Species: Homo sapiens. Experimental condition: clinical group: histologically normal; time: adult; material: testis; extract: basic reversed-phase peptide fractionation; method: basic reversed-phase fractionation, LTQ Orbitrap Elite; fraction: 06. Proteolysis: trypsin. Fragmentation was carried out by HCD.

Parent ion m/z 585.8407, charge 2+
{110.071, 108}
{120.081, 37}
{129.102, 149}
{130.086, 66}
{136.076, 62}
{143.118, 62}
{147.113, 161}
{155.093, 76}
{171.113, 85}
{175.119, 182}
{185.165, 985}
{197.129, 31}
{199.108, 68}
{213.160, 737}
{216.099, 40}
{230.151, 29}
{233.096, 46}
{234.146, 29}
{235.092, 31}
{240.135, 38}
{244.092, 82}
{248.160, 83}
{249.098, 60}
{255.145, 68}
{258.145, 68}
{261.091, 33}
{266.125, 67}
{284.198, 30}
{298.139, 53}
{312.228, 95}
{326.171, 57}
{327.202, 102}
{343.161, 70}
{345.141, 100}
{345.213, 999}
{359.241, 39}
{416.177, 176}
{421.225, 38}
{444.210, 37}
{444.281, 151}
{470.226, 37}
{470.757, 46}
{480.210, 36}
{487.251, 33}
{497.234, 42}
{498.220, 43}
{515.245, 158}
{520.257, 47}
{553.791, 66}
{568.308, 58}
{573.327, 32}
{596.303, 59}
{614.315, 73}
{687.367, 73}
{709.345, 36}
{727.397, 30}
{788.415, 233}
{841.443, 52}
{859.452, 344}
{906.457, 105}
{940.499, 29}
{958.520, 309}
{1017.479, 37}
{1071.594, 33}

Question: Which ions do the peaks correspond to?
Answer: {"y1-H2O+": 129.102, "y1-NH3+": 130.086, "int VA-CO": 143.118, "y1+": 147.113, "int VA": 171.113, "a2+": 185.165, "int VP": 197.129, "int PT": 199.108, "b2+": 213.160, "int TN": 216.099, "y2-H2O+": 230.151, "int NE": 244.092, "y2+": 248.160, "int LVA": 284.198, "b3+": 312.228, "int EVP": 326.171, "y3-H2O+": 327.202, "int NEV": 343.161, "int TNE": 345.141, "y3+": 345.213, "int ATNE": 416.177, "y8-H2O++": 421.225, "int TNEV": 444.210, "y4+": 444.281, "y9-H2O++": 470.757, "y5+": 573.327, "y6+": 687.367, "b7+": 727.397, "y7+": 788.415, "y8-H2O+": 841.443, "y8+": 859.452, "y9+": 958.520, "y10+": 1071.594}

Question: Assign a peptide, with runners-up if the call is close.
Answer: VLVATNEVPTK
Estimated probability: 0.99

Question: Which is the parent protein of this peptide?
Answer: Zinc finger C2HC domain-containing protein 1B (ZC2HC1B, Q5TFG8), residues 188 to 198.

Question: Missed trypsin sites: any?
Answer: None present.

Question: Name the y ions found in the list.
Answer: y1, y2, y3, y4, y5, y6, y7, y8, y9 and y10.